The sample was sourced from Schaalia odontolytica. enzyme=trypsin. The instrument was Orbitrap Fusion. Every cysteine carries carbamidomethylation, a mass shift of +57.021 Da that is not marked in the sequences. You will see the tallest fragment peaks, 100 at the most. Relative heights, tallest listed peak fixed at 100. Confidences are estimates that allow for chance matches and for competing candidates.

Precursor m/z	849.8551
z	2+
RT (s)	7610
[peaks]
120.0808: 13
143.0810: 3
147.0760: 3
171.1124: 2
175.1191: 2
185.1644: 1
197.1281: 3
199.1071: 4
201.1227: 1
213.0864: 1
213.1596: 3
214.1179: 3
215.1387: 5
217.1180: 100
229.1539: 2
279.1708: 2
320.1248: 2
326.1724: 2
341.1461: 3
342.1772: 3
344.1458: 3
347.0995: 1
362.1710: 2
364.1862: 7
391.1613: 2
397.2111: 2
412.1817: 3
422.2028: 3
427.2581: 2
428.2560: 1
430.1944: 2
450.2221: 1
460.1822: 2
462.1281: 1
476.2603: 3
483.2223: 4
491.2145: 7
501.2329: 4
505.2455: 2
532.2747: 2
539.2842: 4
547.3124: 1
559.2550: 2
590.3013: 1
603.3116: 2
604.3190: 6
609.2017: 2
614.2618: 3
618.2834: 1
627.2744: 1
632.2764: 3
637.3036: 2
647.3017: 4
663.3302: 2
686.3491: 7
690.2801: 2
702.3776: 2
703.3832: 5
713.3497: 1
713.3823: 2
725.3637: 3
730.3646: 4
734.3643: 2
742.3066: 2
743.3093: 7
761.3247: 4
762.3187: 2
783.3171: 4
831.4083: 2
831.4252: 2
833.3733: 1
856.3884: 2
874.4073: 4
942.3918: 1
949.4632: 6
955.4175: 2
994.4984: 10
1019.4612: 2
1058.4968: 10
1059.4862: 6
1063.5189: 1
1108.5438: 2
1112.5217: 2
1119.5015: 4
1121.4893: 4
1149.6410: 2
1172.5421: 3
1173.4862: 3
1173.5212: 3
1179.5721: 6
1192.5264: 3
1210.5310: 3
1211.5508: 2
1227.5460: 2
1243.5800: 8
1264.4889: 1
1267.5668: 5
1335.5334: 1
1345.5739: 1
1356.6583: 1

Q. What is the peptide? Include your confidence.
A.
1) AAEGTAMELDDCAFPT | secure, 99%

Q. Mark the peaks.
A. 217.1180 (y2) | 364.1862 (y3) | 143.0810 (b2) | 430.1944 (b5) | 501.2329 (b6) | 632.2764 (b7) | 761.3247 (b8) | 874.4073 (b9) | 1264.4889 (b12) | 1335.5334 (b13) | 199.1071 (y2-H2O) | 412.1817 (b5-H2O) | 483.2223 (b6-H2O) | 614.2618 (b7-H2O) | 743.3093 (b8-H2O) | 856.3884 (b9-H2O) | 344.1458 (int LDD) | 462.1281 (int DDCA) | 120.0808 (imm F)

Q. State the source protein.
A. Malate dehydrogenase (CYJ22_08380, A0A2I1HYR1), residues 49 to 64; number of other genes with the same peptide: 1.

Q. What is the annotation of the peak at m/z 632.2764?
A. m/z 632.2764 is b7: the first 7 residues (AAEGTAM), charge 1+.

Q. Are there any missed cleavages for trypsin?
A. No.

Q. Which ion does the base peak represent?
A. m/z: 217.1180 | Ion: y2 | Description: the last 2 residues (PT), charge 1+